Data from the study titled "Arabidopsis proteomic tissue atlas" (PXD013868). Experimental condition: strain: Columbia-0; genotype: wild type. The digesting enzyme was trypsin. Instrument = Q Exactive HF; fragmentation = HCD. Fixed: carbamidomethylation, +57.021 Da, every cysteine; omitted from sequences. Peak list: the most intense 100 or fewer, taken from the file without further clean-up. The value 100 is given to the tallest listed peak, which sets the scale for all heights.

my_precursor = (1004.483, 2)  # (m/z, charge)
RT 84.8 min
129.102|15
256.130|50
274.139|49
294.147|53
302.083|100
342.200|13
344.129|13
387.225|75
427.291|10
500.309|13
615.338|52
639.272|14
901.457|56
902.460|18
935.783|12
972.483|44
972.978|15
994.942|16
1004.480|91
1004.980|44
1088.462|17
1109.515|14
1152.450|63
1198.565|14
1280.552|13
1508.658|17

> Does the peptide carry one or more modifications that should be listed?
Yes - oxidation on M16.

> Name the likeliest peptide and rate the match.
{"SSVLIDIKPWDDETDM[Oxidation]K": "90%", "SSVLLEVKPWDDETDM[Oxidation]K": "10%"}
The fragments do not clearly separate these candidates.

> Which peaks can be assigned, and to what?
294.15 [y2]; 639.27 [y5]; 1152.45 [y9]; 1280.55 [y10]; 1508.66 [y12]; 274.14 [b3]; 387.23 [b4]; 500.31 [b5]; 615.34 [b6]; 129.10 [y1-H2O]; 256.13 [b3-H2O]; 972.48 [precursor-CH4SO++]; 1004.48 [precursor++]; 342.20 [internal LID]; 972.98 [precursor-CH4SO++ iso1]; 1004.98 [precursor++ iso1]

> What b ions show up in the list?
b3, b4, b5 and b6.

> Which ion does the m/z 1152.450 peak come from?
At m/z 1152.450 the ion is y9, which denotes the last 9 residues (PWDDETDMK), charge 1+.

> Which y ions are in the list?
y2, y5, y9, y10 and y12.

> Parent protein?
Elongation factor 1-delta 1 (At1g30230, P48006), residues 143 to 159 (shared; other genes: 4).